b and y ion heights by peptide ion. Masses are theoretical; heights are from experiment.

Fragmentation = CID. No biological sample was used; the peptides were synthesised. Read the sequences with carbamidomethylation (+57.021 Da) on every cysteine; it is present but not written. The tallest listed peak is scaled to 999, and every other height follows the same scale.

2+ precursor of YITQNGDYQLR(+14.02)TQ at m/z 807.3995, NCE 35
m/z 248.124, i 40, annotation y2 / m/z 277.155, i 50, annotation b2 / m/z 378.202, i 50, annotation b3 / m/z 418.241, i 270, annotation y3 / m/z 506.261, i 70, annotation b4
m/z 531.325, i 230, annotation y4 / m/z 554.773, i 20, annotation y9(2+) / m/z 618.802, i 140, annotation y10(2+) / m/z 620.304, i 90, annotation b5 / m/z 659.383, i 240, annotation y5
m/z 669.326, i 999, annotation y11(2+) / m/z 677.325, i 20, annotation b6 / m/z 683.841, i 70, annotation b11(2+) / m/z 725.868, i 120, annotation y12(2+) / m/z 734.365, i 160, annotation b12(2+)
m/z 792.352, i 70, annotation b7 / m/z 822.447, i 230, annotation y6 / m/z 937.474, i 150, annotation y7 / m/z 955.416, i 30, annotation b8 / m/z 994.495, i 300, annotation y8
m/z 1083.474, i 50, annotation b9 / m/z 1108.538, i 240, annotation y9 / m/z 1196.558, i 70, annotation b10 / m/z 1236.597, i 50, annotation y10 / m/z 1337.644, i 70, annotation y11
m/z 1366.675, i 100, annotation b11 / m/z 1450.729, i 10, annotation y12 / m/z 1467.723, i 20, annotation b12

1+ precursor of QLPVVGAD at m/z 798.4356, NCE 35
m/z 242.150, i 20, annotation b2 / m/z 339.203, i 50, annotation b3 / m/z 361.172, i 140, annotation y4 / m/z 438.271, i 150, annotation b4 / m/z 460.240, i 10, annotation y5
m/z 537.340, i 310, annotation b5 / m/z 557.293, i 999, annotation y6 / m/z 594.361, i 200, annotation b6 / m/z 665.398, i 819, annotation b7 / m/z 670.377, i 70, annotation y7

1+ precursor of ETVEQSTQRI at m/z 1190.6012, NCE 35
m/z 416.262, i 30, annotation y3 / m/z 517.309, i 40, annotation y4 / m/z 587.267, i 60, annotation b5 / m/z 604.341, i 70, annotation y5 / m/z 674.299, i 10, annotation b6
m/z 732.400, i 799, annotation y6 / m/z 775.347, i 20, annotation b7 / m/z 861.442, i 40, annotation y7 / m/z 903.405, i 20, annotation b8 / m/z 960.511, i 50, annotation y8
m/z 1059.506, i 999, annotation b9 / m/z 1061.559, i 679, annotation y9

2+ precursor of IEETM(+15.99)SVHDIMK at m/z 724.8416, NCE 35
m/z 243.134, i 80, annotation b2 / m/z 278.153, i 110, annotation y2 / m/z 372.177, i 50, annotation b3 / m/z 391.237, i 120, annotation y3 / m/z 415.215, i 30, annotation y7(2+)
m/z 472.213, i 10, annotation b8(2+) / m/z 473.224, i 60, annotation b4 / m/z 488.733, i 30, annotation y8(2+) / m/z 506.264, i 240, annotation y4 / m/z 529.727, i 40, annotation b9(2+)
m/z 539.257, i 180, annotation y9(2+) / m/z 586.269, i 40, annotation b10(2+) / m/z 603.778, i 430, annotation y10(2+) / m/z 620.260, i 60, annotation b5 / m/z 643.323, i 400, annotation y5
m/z 651.789, i 130, annotation b11(2+) / m/z 668.300, i 260, annotation y11(2+) / m/z 707.292, i 999, annotation b6 / m/z 742.392, i 70, annotation y6 / m/z 806.360, i 50, annotation b7
m/z 829.424, i 230, annotation y7 / m/z 943.419, i 180, annotation b8 / m/z 976.459, i 150, annotation y8 / m/z 1058.446, i 150, annotation b9 / m/z 1077.507, i 170, annotation y9
m/z 1171.530, i 170, annotation b10 / m/z 1206.549, i 200, annotation y10 / m/z 1302.570, i 180, annotation b11 / m/z 1335.592, i 20, annotation y11